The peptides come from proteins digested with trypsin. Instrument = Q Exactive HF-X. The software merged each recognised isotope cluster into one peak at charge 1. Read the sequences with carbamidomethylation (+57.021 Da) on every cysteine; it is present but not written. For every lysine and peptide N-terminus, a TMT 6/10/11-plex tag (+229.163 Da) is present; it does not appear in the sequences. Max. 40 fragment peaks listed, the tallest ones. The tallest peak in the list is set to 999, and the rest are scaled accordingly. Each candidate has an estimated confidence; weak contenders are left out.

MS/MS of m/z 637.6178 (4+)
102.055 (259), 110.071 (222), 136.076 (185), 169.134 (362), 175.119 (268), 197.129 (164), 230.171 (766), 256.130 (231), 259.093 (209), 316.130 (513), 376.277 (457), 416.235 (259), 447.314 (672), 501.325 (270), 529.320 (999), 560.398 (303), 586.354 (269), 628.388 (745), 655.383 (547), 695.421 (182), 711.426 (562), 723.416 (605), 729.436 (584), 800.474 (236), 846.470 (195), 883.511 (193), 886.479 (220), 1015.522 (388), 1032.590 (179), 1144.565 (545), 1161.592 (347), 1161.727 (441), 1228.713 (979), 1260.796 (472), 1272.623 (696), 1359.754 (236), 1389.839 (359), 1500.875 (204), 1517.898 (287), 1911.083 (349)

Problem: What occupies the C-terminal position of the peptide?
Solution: That is lysine (K).

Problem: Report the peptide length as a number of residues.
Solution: Residues: 17.

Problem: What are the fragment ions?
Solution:
376.277 y1 +K
447.314 y2 +A
560.398 y3 +I
1161.727 y6 +KED
1260.796 y7 +V
1389.839 y8 +E
695.421 y8(2+)
1517.898 y9 +Q
416.235 b2 +EG
529.320 b3 +I
628.388 b4 +V
729.436 b5 +T
800.474 b6 +A
1500.875 y9-17
883.511 b7-18
501.325 a3
102.055 imm(E)
230.171 cleaved tag

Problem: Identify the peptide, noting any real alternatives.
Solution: EGIVTATEQEVKEDIAK (99%)

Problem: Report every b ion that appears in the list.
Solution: b2, b3, b4, b5 and b6.

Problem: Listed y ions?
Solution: y1, y2, y3, y6, y7, y8 and y9.